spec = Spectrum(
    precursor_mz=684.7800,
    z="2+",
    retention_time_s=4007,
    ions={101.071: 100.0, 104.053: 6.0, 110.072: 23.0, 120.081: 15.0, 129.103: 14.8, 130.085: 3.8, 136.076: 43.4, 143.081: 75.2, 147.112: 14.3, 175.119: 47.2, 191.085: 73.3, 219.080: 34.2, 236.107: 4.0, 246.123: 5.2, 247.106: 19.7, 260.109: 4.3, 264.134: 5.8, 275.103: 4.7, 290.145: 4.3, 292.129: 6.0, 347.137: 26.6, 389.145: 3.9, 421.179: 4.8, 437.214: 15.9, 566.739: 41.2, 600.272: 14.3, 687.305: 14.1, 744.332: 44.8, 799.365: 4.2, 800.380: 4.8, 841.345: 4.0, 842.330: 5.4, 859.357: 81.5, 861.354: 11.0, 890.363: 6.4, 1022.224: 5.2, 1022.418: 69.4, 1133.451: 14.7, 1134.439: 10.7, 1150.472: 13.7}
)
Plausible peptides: {"SMQYN[+0.9840]GSYFDR": 0.99}
Calculated monoisotopic mass: 1367.5452 Da
Precursor error: +0.2 ppm
Bond coverage: 9 of 10
Protein: DNA fragmentation factor subunit beta (DFFB, O76075)
Protein positions: 199-209
Protein's organism: Homo sapiens
Residues the ladder does not order: S1-M2
Annotated peaks: 175.119 = y1, 290.145 = y2, 437.214 = y3, 600.272 = y4, 687.305 = y5, 744.332 = y6, 859.357 = y7, 1022.418 = y8, 1150.472 = y9, 219.080 = b2, 347.137 = b3, 841.345 = y7-H2O, 842.330 = y7-NH3, 421.179 = y7-H2O++, 1133.451 = y9-NH3, 566.739 = y9-H2O++, 191.085 = a2, 264.134 = internal-QY-CO, 292.129 = internal-QY, 101.071 = Imm-Q, 104.053 = Imm-M, 120.081 = Imm-F, 136.076 = Imm-Y

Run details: In terms of species, the sample is from Homo sapiens. Sample details: strain: LoVo. The sample was digested using trypsin. Peptides were fragmented with HCD.